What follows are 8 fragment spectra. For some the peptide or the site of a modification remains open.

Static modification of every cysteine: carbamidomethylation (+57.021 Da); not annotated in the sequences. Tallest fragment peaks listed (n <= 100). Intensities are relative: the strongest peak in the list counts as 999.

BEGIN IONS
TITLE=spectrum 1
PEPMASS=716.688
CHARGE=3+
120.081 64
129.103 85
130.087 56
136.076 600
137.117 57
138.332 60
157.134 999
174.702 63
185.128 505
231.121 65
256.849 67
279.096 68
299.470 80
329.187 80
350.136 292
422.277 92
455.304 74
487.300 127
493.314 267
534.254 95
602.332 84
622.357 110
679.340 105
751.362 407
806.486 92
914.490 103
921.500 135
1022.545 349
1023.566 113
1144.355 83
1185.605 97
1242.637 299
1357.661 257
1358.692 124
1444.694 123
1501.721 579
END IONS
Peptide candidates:
- AIADYLGSN[Deamidated]GYTDALEAFKK (prob. 99%)
Annotation:
- imm F, 120.081
- y1-H2O, 129.103
- y1-NH3, 130.087
- imm Y, 136.076
- a2, 157.134
- b2, 185.128
- DY internal, 279.096
- ADY internal, 350.136
- y3, 422.277
- y4, 493.314
- b5, 534.254
- y5, 622.357
- y12^2, 679.340
- y14^2, 751.362
- y7, 806.486
- y8, 921.500
- y9, 1022.545
- y10, 1185.605
- y11, 1242.637
- y12, 1357.661
- y13, 1444.694
- y14, 1501.721

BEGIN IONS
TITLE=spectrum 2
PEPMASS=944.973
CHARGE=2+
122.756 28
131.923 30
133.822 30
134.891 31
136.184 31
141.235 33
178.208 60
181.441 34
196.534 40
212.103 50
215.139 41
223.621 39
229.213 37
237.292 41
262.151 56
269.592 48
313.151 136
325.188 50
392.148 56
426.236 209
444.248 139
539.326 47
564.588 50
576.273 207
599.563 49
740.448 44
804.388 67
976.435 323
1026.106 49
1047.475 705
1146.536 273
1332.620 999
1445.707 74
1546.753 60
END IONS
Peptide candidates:
- ITQTIWVAGDLN[Deamidated]NAESR (prob. 95%)
Annotation:
- b2, 215.139
- y2, 262.151
- b3-H2O, 325.188
- b4-H2O, 426.236
- b4, 444.248
- b5-H2O, 539.326
- y5, 576.273
- y7, 804.388
- y9, 976.435
- y10, 1047.475
- y11, 1146.536
- y12, 1332.620
- y13, 1445.707
- y14, 1546.753

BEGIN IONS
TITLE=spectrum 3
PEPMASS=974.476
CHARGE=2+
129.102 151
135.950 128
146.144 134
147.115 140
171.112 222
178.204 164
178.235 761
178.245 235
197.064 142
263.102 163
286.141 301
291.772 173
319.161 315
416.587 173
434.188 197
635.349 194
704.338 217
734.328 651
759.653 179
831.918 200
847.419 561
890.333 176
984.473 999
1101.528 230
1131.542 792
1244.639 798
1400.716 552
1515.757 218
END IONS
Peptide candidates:
- VADFDGVLFHISNVN[Deamidated]GDK (prob. 98%)
Annotation:
- y1-H2O, 129.102
- y1, 147.115
- b2, 171.112
- DF internal, 263.102
- b3, 286.141
- y3, 319.161
- y4, 434.188
- b7, 704.338
- y7, 734.328
- y15^2, 831.918
- y8, 847.419
- y9, 984.473
- b10, 1101.528
- y10, 1131.542
- y11, 1244.639
- y13, 1400.716
- y14, 1515.757

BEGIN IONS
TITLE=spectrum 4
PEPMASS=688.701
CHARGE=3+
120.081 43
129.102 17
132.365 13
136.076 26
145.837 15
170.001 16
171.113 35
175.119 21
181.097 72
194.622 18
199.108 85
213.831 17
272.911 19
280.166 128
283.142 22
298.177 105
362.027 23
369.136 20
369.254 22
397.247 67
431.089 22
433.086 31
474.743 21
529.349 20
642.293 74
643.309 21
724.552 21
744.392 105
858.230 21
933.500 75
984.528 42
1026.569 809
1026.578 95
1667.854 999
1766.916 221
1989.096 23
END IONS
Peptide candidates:
- PTVVPANPFDPREDAAVLR (prob. 90%)
Annotation:
- imm F, 120.081
- a2, 171.113
- y1, 175.119
- b2-H2O, 181.097
- b2, 199.108
- b3-H2O, 280.166
- PAN internal, 283.142
- b3, 298.177
- b4, 397.247
- y5, 529.349
- PANPFD internal, 642.293
- y17^2, 933.500
- y9, 1026.569
- y15, 1667.854
- y16, 1766.916

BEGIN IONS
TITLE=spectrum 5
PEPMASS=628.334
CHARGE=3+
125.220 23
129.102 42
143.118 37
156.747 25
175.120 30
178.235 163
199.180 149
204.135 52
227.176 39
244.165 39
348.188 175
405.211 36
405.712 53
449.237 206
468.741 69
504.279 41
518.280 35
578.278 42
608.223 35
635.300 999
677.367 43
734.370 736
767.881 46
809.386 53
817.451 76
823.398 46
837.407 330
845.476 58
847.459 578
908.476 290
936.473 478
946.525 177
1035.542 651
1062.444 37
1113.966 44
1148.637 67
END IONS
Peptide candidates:
- LLNAHQCVVLVGETGSGK isolated at M+1 (prob. 99%)
Annotation:
- y1-H2O, 129.102
- a2, 199.180
- y2, 204.135
- b2, 227.176
- y4, 348.188
- y5, 449.237
- b8^2, 468.741
- b9^2, 518.280
- y6, 578.278
- y7, 635.300
- b6, 677.367
- y8, 734.370
- b7, 837.407
- y9, 847.459
- a8, 908.476
- b8, 936.473
- y10, 946.525
- b9, 1035.542
- b10, 1148.637

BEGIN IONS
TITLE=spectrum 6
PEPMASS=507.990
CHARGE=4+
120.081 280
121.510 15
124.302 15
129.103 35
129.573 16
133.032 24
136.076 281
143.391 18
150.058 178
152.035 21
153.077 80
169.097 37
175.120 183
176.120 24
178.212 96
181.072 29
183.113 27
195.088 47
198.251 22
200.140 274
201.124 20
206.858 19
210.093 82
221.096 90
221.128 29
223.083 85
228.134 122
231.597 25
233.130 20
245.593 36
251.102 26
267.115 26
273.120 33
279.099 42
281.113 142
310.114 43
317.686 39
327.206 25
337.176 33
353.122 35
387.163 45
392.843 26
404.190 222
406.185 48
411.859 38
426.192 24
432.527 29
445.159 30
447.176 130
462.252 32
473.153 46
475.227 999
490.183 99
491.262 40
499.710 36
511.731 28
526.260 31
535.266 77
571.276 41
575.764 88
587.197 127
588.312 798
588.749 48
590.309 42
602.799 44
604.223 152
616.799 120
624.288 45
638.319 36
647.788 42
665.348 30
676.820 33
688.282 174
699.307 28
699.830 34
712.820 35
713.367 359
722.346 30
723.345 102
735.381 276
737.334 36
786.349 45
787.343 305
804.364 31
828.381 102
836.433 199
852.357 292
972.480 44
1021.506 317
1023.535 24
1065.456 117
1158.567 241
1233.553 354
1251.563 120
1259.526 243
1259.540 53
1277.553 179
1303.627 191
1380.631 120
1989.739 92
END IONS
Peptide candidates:
- [Carbamyl]-HGDHNPAVHGQTFLANDR (prob. 75%)
Annotation:
- imm F, 120.081
- a1, 153.077
- PA internal, 169.097
- y1, 175.120
- b1, 181.072
- HG internal, 195.088
- b4^2, 245.593
- y2-NH3, 273.120
- GDH internal, 310.114
- b3, 353.122
- y3-NH3, 387.163
- y3, 404.190
- y4, 475.227
- b4, 490.183
- b5-NH3, 587.197
- y5, 588.312
- b11-NH3^2, 588.749
- PAVHGQ internal, 590.309
- b5, 604.223
- b12^2, 647.788
- y13^2, 713.367
- y6, 735.381
- y7, 836.433
- y9, 1021.506
- b10, 1065.456
- y10, 1158.567
- b12-NH3, 1277.553

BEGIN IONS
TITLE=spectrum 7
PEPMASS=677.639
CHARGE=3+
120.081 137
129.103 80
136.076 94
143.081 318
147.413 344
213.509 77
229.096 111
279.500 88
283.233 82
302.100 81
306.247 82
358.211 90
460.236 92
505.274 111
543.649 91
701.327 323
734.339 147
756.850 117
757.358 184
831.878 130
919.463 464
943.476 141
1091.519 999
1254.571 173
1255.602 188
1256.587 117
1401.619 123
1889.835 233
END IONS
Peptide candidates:
- AAGGNMQFYGN[Deamidated]GKNDFGGPK (prob. 90%)
Annotation:
- imm F, 120.081
- y1-H2O, 129.103
- imm Y, 136.076
- b2, 143.081
- y4, 358.211
- y9^2, 460.236
- y5, 505.274
- y13^2, 701.327
- y7, 734.339
- y14-NH3^2, 756.850
- y14-NH3^2 M+1, 757.358
- y9, 919.463
- y11, 1091.519
- y12, 1254.571
- y13, 1401.619

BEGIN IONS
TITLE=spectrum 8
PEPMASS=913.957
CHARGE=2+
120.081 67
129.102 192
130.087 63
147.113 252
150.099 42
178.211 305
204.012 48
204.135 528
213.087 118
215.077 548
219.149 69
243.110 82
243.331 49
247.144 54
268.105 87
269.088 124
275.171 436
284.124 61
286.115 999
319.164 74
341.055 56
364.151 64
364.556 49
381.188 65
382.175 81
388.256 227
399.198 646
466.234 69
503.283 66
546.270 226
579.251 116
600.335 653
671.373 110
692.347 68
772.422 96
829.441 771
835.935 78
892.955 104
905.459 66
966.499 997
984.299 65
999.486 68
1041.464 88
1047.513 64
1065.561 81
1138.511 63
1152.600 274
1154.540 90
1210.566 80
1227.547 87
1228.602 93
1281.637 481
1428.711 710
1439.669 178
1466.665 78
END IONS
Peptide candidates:
- [Carbamyl]-NGALFESVHGTAPDIAGK (prob. 80%)
Annotation:
- imm F, 120.081
- y1-H2O, 129.102
- y1-NH3, 130.087
- y1, 147.113
- y2, 204.135
- PD internal, 213.087
- b2, 215.077
- b3-H2O, 268.105
- b3-NH3, 269.088
- y3, 275.171
- APD internal, 284.124
- b3, 286.115
- FES internal, 364.151
- b4-H2O, 381.188
- b4-NH3, 382.175
- y4, 388.256
- b4, 399.198
- y5, 503.283
- b5, 546.270
- y6, 600.335
- y7, 671.373
- y8, 772.422
- y9, 829.441
- y10, 966.499
- y11, 1065.561
- y12, 1152.600
- y13, 1281.637
- y14, 1428.711

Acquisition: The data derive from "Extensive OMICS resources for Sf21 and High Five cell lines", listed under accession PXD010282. The study's record names Spodoptera frugiperda and Trichoplusia ni. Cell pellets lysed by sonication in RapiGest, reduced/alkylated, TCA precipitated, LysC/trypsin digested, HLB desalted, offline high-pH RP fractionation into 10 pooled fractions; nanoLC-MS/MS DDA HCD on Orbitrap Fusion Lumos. The peptides result from digestion with trypsin. Fragment m/z values are singly charged equivalents where a charge could be assigned, and as recorded otherwise.